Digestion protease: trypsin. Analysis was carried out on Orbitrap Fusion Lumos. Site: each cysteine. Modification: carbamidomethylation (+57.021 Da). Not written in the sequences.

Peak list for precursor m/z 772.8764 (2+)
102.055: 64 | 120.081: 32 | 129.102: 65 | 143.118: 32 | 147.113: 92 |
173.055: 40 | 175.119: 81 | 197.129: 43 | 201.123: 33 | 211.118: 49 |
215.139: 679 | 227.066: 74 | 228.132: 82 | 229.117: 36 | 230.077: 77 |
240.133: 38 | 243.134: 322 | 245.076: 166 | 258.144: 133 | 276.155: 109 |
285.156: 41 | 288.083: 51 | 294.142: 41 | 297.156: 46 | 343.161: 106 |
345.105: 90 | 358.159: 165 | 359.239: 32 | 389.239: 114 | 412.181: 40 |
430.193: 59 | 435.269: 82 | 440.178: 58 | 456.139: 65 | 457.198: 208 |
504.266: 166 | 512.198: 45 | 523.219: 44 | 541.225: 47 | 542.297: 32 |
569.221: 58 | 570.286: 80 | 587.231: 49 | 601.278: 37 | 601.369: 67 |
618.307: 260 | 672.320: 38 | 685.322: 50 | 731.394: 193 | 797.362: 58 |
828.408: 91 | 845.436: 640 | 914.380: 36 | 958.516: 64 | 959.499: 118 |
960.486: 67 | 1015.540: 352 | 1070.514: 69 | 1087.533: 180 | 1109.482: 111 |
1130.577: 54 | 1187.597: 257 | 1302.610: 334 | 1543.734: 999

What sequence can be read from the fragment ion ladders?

For the precursor at m/z 772.8764 in charge state 2+, the neutral mass is 1543.738 Da.

y series | from C-terminus | start H2O + H+ (19.018):
y1 147.113: +128.095 = K
y2 276.155: +129.042 = E
y3 389.239: +113.084 = L/I
y4 504.266: +115.027 = D
y5 618.307: +114.041 = N
y6 731.394: +113.087 = L/I
y7 845.436: +114.042 = N
y8 958.516: +113.080 = L/I
y9 1015.540: +57.024 = G
y10 1130.577: +115.037 = D
y11 1187.597: +57.020 = G
y12 1302.610: +115.013 = D
MH+ - last y ion: 242.14 = a gap that may be E + L/I, or K + N (this step gives no order)

b series from the N-terminal end, starting value H+ (1.007):
b2 243.134: +242.127 = a gap that may be E + L/I, or K + N (this step gives no order)
b3 358.159: +115.025 = D
b? 587.231: +229.072 = a gap that may be D + N (this step gives no order)

So far the sequence reads [242.127]DGDGLNLNDLEK, with masses in place of the unread parts. Read L as L or I.

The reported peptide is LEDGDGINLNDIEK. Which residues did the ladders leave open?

The gap of 242.127 is LE, calculated 242.127.
Calculated mass 1543.737 Da; observed 1543.738 Da.

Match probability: 0.99
Peak annotations: 102.055: imm(E), 129.102: y1-H2O, 147.113: y1, 173.055: int(DG), 201.123: int(DI-CO), 215.139: a2, 227.066: int(ED-H2O), 228.132: int(IN), 229.117: int(DI), 230.077: int(ND), 243.134: b2, 245.076: int(ED), 258.144: y2-H2O, 276.155: y2, 285.156: int(GIN), 288.083: int(DGD), 343.161: int(LND), 345.105: int(DGDG), 358.159: b3, 389.239: y3, 504.266: y4, 512.198: b5-H2O, 569.221: b6-H2O, 587.231: b6, 601.278: y5-NH3, 618.307: y5, 731.394: y6, 828.408: y7-NH3, 845.436: y7, 958.516: y8, 1015.540: y9, 1130.577: y10, 1187.597: y11, 1302.610: y12